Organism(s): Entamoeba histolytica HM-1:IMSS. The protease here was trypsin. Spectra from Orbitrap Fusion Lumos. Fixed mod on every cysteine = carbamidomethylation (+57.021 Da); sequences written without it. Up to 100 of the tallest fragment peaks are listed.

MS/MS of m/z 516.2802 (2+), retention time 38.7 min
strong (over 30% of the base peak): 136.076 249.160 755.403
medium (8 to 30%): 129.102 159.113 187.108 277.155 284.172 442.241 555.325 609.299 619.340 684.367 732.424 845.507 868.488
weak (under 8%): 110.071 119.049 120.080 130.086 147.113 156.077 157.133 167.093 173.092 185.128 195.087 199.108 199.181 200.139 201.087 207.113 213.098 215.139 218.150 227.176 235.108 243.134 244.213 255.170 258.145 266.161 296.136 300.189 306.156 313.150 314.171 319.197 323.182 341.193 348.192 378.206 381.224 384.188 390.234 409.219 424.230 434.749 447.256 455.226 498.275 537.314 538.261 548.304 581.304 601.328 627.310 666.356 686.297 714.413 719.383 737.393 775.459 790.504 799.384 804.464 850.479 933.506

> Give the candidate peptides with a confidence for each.
YLAELTGHK (99%)

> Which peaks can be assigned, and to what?
imm. H: 110.071
y1-H2O: 129.102
y1-NH3: 130.086
imm. Y: 136.076
y1: 147.113
int. LA-CO: 157.133
int. GH-CO: 167.093
int. AE-CO: 173.092
int. LA: 185.128
int. GH: 195.087
int. AE: 201.087
int. LT: 215.139
int. EL: 243.134
a2: 249.160
y2-H2O: 266.161
b2: 277.155
y2: 284.172
int. TGH: 296.136
int. LAE: 314.171
y3-H2O: 323.182
y3: 341.193
b3: 348.192
y7 2+: 378.206
int. LTGH: 409.219
y4-H2O: 424.230
y8 2+: 434.749
y4: 442.241
y5-H2O: 537.314
y5: 555.325
y6-H2O: 666.356
y6: 684.367
y7-H2O: 737.393
y7: 755.403
y8-H2O: 850.479
y8: 868.488
Likely also present: SVIIATGATAK (2+, m/z 516.31): b2 187.108, y2 218.150, b3 300.189, y3 319.197, y4 390.234, y5 447.256, y6 548.304, y7 619.340, y8 732.424, y9 845.507